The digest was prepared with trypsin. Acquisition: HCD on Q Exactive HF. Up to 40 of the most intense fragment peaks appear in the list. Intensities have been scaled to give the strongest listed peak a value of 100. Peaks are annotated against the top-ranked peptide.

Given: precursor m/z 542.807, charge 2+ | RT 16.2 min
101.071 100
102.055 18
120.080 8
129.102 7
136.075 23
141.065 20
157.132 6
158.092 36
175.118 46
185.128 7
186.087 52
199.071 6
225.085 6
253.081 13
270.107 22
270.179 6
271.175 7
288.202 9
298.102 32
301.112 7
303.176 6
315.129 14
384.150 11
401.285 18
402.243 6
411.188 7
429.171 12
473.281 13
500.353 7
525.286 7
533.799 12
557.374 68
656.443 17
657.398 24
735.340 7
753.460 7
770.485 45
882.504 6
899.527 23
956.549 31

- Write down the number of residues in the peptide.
  Its length is 10 residues.

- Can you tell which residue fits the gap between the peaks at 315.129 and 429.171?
  The residue mass of asparagine (N) is 114.043, which matches the gap of 114.042.

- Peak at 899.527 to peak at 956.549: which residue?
  The gap comes to 57.022. The residue that fits is glycine (G), residue mass 57.021.

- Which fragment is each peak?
  y1 at 175.118; y2 at 288.202; y3 at 401.285; y4 at 500.353; y5 at 557.374; y6 at 656.443; y7 at 770.485; y8 at 899.527; y9 at 956.549; b2 at 186.087; b3 at 315.129; b4 at 429.171; y2-17 at 271.175; y7-17 at 753.460; y8-17 at 882.504; a1 at 101.071; a2 at 158.092; p-18(2+) at 533.799; int. GVL at 270.179; int. GEN at 301.112; immonium E at 102.055

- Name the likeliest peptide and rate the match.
  [+57.0215]-AGENVGVLLR
Probability: 0.90

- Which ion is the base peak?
  Ion a1 is the peak at m/z 101.071: the first residue (A), charge 1+, minus CO.

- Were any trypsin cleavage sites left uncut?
  The peptide contains none.